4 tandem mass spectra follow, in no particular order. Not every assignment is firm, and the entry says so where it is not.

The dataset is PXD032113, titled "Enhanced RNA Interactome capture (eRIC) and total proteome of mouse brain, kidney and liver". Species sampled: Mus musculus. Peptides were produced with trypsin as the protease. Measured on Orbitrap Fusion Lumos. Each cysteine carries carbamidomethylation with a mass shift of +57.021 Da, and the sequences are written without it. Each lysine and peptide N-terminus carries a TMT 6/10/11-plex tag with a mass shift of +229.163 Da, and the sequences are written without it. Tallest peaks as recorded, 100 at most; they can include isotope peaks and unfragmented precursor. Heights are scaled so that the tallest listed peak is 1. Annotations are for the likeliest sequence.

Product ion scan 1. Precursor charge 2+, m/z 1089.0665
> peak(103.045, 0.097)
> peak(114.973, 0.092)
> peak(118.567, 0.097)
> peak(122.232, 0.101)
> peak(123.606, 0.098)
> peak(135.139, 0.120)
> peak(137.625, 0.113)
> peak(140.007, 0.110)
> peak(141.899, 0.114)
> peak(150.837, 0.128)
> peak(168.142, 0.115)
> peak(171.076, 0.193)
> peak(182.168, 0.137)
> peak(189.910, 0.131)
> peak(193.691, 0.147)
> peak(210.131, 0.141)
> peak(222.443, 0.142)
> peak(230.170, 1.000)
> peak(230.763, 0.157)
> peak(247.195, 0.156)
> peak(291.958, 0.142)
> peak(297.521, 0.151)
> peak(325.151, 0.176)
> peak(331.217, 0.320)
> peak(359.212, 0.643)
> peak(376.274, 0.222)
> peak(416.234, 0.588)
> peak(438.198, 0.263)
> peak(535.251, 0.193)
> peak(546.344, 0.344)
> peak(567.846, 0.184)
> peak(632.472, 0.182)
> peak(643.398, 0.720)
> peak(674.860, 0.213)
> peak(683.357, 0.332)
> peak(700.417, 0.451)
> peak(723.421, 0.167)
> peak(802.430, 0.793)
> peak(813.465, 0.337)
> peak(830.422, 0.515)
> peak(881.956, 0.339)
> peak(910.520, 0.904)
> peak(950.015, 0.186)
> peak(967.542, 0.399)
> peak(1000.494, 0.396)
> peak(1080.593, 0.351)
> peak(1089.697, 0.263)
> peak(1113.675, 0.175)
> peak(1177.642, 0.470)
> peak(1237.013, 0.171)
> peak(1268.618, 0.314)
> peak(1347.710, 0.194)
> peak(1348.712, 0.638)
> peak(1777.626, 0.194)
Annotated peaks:
- 376.27: y1
- 546.34: y3
- 643.40: y4
- 700.42: y5
- 813.47: y6
- 910.52: y7
- 967.54: y8
- 1080.59: y9
- 1177.64: y10
- 1347.71: y12
- 359.21: b1
- 416.23: b2
- 683.36: b5
- 830.42: b6
- 1000.49: b8
- 331.22: a1
- 802.43: a6
- 171.08: internal P[Oxidation]G
- 325.15: internal GPP[Oxidation]G
- 438.20: internal P[Oxidation]GPP[Oxidation]G
- 535.25: internal P[Oxidation]GPP[Oxidation]GP
- 230.17: intact tag
Best hit: EGPP[Oxidation]GFP[Oxidation]GPP[Oxidation]GPP[Oxidation]GPP[Oxidation]GK
Conf.: fair
Close rivals: none found

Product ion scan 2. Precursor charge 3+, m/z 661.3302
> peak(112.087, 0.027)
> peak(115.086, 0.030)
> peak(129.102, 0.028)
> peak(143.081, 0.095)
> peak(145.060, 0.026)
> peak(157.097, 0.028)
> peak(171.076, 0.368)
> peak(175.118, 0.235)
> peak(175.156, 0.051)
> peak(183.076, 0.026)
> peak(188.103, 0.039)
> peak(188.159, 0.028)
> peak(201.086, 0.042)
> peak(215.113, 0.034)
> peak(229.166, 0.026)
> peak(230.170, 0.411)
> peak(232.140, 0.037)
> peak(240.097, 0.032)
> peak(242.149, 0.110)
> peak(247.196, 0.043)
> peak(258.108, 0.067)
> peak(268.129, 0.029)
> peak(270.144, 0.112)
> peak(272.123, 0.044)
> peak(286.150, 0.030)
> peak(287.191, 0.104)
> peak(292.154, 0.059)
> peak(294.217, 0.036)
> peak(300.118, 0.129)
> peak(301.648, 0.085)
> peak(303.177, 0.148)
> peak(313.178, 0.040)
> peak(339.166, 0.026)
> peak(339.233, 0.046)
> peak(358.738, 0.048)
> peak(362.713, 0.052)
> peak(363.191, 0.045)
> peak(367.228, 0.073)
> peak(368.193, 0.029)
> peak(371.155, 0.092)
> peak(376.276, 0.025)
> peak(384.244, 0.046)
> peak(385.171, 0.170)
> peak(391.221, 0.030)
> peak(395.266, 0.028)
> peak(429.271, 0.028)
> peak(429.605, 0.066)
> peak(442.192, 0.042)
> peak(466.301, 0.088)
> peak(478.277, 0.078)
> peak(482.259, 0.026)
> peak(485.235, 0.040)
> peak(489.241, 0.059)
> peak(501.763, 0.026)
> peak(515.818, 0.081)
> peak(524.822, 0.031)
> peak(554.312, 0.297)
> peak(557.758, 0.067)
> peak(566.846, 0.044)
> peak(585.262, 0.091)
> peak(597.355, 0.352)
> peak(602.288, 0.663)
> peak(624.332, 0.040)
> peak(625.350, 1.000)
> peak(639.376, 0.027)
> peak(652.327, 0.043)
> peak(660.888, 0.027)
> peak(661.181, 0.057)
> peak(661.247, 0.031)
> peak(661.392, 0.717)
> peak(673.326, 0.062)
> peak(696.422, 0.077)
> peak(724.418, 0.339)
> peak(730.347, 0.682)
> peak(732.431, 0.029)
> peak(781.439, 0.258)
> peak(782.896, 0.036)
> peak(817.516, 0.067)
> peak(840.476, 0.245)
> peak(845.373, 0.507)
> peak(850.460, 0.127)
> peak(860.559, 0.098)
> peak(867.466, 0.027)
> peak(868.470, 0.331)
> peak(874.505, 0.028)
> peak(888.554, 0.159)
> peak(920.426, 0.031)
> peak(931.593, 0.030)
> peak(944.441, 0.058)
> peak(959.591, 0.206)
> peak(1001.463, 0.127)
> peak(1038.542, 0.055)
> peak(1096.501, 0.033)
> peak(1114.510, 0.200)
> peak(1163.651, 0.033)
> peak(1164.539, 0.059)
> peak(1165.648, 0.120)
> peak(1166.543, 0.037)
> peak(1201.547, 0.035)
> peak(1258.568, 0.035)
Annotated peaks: no ion series assigned
Best hit: no peptide assigned

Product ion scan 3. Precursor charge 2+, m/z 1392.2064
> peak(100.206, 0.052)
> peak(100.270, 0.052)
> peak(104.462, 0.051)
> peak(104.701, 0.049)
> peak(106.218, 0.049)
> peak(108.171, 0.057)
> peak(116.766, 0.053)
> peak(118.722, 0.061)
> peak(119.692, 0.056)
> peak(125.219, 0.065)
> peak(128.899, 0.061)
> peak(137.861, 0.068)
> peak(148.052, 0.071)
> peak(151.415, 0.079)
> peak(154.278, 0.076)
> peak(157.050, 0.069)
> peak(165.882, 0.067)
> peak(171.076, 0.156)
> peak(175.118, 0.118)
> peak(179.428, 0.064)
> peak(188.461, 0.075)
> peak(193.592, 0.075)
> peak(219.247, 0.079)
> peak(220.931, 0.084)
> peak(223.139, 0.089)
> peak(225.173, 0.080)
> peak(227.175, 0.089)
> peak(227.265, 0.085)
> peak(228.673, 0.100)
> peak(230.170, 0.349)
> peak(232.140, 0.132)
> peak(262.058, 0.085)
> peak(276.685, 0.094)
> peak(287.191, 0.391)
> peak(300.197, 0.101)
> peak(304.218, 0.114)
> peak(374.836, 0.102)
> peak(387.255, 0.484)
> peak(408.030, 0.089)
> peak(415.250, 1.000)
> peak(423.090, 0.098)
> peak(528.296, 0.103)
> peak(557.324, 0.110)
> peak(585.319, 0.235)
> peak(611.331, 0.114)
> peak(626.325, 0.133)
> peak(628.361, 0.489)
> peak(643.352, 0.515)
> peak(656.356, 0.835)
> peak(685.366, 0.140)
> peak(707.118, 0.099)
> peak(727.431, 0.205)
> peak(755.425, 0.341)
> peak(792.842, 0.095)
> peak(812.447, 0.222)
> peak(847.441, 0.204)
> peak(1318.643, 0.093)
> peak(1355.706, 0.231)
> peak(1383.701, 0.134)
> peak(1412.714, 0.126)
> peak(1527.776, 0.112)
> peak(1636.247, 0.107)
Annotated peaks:
- 175.12: y1
- 232.14: y2
- 643.35: y6
- 847.44: y8
- 1355.71: y13
- 287.19: b1
- 415.25: b2
- 528.30: b3
- 585.32: b4
- 656.36: b5
- 755.43: b6
- 812.45: b7
- 626.33: y6-NH3
- 387.26: a2
- 557.32: a4
- 628.36: a5
- 727.43: a6
- 1383.70: precursor-NH3 2+
- 171.08: internal P[Oxidation]G
- 230.17: intact tag
Best hit: GQP[Oxidation]GAVGPQGYNGPP[Oxidation]GLQGFP[Oxidation]GLQGR
Conf.: fair
Close rivals: none found

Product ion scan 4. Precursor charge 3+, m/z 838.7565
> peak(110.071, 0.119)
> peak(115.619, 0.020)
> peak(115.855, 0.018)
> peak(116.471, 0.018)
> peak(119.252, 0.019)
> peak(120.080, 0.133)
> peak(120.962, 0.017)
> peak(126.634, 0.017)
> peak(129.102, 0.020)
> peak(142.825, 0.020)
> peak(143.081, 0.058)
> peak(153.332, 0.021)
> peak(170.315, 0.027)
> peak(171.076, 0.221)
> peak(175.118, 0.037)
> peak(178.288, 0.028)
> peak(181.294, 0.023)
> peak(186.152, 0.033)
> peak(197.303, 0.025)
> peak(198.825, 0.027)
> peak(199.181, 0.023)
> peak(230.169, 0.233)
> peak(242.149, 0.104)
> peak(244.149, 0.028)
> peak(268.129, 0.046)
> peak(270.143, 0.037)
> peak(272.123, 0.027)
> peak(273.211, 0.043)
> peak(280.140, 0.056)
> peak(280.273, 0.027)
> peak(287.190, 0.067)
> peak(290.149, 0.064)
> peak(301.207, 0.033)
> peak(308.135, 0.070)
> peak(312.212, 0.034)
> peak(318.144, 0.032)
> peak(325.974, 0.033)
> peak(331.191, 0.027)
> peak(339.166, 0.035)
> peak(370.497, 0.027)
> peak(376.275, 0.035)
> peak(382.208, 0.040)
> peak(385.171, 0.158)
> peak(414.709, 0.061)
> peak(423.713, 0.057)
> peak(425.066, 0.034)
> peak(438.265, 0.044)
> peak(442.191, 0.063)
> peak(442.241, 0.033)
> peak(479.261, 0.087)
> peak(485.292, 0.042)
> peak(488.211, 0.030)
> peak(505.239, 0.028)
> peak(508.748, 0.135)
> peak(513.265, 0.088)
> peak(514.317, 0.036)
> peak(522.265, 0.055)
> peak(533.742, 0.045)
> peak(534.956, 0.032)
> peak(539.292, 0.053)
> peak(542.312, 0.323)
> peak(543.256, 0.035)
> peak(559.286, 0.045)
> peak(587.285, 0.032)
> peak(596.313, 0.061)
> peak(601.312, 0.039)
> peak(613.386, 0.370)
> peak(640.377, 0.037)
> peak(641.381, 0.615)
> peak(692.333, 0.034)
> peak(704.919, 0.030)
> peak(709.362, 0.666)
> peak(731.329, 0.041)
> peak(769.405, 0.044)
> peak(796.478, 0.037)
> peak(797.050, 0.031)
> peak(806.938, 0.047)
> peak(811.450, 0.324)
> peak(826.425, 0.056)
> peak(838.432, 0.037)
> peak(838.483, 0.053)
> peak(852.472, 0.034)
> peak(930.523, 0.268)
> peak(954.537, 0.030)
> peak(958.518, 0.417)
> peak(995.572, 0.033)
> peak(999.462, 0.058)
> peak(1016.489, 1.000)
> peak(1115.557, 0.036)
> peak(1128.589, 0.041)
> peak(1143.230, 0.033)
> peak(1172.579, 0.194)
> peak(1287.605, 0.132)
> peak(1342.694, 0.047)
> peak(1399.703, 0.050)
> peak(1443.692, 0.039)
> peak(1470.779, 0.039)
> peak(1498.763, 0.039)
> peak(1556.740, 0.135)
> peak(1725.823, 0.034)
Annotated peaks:
- 175.12: y1
- 442.24: y4
- 539.29: y5
- 596.31: y6
- 709.36: y7
- 423.71: y8 2+
- 1016.49: y10
- 508.75: y10 2+
- 1115.56: y11
- 1172.58: y12
- 1287.61: y13
- 1443.69: y15
- 1556.74: y16
- 287.19: b1
- 485.29: b3
- 542.31: b4
- 641.38: b5
- 811.45: b7
- 958.52: b8
- 1128.59: b10
- 1399.70: b13
- 1498.76: b14
- 522.27: y5-NH3
- 290.15: y6-NH3 2+
- 692.33: y7-NH3
- 999.46: y10-NH3
- 514.32: a4
- 613.39: a5
- 930.52: a8
- 1470.78: a14
- 143.08: internal P[Oxidation]G-CO
- 171.08: internal P[Oxidation]G
- 268.13: internal P[Oxidation]GP
- 270.14: internal GVP[Oxidation]
- 272.12: internal GVD
- 308.14: internal P[Oxidation]GH
- 318.14: internal P[Oxidation]GF
- 385.17: internal P[Oxidation]GVD
- 442.19: internal P[Oxidation]GVDG
- 488.21: internal P[Oxidation]GFP[Oxidation]G
- 587.29: internal P[Oxidation]GFP[Oxidation]GV
- 110.07: imm. H
- 120.08: imm. F
- 230.17: intact tag
Best hit: GPTGVP[Oxidation]GFP[Oxidation]GVDGVP[Oxidation]GHP[Oxidation]GPP[Oxidation]GPR
Conf.: fair
Close rivals: none found